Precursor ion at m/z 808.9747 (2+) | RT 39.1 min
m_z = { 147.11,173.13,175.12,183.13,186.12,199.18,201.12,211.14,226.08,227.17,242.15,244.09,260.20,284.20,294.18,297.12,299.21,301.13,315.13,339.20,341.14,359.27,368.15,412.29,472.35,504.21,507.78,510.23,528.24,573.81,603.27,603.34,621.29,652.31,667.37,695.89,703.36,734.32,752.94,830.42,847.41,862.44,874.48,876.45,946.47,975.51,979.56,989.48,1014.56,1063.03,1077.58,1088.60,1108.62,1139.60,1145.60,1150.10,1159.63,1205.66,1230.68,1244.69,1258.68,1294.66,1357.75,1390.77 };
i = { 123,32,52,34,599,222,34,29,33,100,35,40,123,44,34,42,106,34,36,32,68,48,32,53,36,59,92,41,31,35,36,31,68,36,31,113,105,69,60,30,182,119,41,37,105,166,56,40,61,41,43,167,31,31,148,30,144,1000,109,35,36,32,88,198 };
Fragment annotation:
| m/z | ion |
|---|---|
| 147.11 | y1 +K |
| 260.20 | y2 +L |
| 359.27 | y3 +V |
| 472.35 | y4 +I |
| 979.56 | y8 |
| 1205.66 | y10 +PE |
| 603.34 | y10(2+) |
| 667.37 | y11(2+) +K |
| 1390.77 | y12 +G |
| 695.89 | y12(2+) |
| 227.17 | b2 +II |
| 284.20 | b3 +G |
| 412.29 | b4 +K |
| 1014.56 | b9 |
| 507.78 | b9(2+) |
| 1145.60 | b10 +M |
| 1258.68 | b11 +I |
| 1357.75 | b12 +V |
| 199.18 | a2 |
| 186.12 | internal GK |
| 226.08 | internal EN-H2O |
| 244.09 | internal EN |
| 299.21 | internal IGK |
| 341.14 | internal PEN |
| 504.21 | internal PENY |
| 734.32 | internal PENYVM |
Possible sequences:
1. IIGKPENYVMIVLK, 0.99
Modifications: none; Formula: C76H129N17O19S; Monoisotopic mass: 1615.9371 Da; Error: -1.4 ppm; Matched intensity: 62%; Order taken from the database: P5-E6, N7-V9

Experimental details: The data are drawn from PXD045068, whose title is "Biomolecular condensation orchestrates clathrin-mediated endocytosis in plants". The sample under study is from Arabidopsis thaliana. Sample conditions: strain: PSB-D; material: cell suspension culture. The protease here was trypsin. The instrument used was Q Exactive.